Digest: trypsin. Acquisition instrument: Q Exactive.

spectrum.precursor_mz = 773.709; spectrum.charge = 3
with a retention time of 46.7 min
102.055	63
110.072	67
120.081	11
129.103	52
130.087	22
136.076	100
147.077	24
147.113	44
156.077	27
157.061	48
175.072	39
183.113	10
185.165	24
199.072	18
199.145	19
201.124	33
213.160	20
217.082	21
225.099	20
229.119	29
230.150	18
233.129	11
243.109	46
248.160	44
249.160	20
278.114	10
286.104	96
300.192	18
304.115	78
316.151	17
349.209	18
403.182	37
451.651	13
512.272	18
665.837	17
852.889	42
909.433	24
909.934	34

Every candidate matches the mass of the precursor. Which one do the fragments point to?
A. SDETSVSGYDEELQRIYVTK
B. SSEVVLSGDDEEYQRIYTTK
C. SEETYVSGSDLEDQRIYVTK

Choose B, SSEVVLSGDDEEYQRIYTTK. b and y ions with a match: 2 for A, 10 for B and 3 for C.

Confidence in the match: confident
Peak labels: y1+ 147.113, y2+ 248.160, y3+ 349.209, y4+ 512.272, y10++ 665.837, y14++ 852.889, y15++ 909.433, b2+ 175.072, b3+ 304.115, b4+ 403.182, y1-H2O+ 129.103, y1-NH3+ 130.087, y2-H2O+ 230.150, b2-H2O+ 157.061, b3-H2O+ 286.104, a2+ 147.077, int. LS-H2O 183.113, int. VL-CO 185.165, int. SE-H2O 199.072, int. VV 199.145, int. LS 201.124, int. VL 213.160, int. SE 217.082, int. EV 229.119, int. VLS 300.192, int. SEV 316.151, Imm-E 102.055, Imm-Y 136.076, y15++ M+1 909.934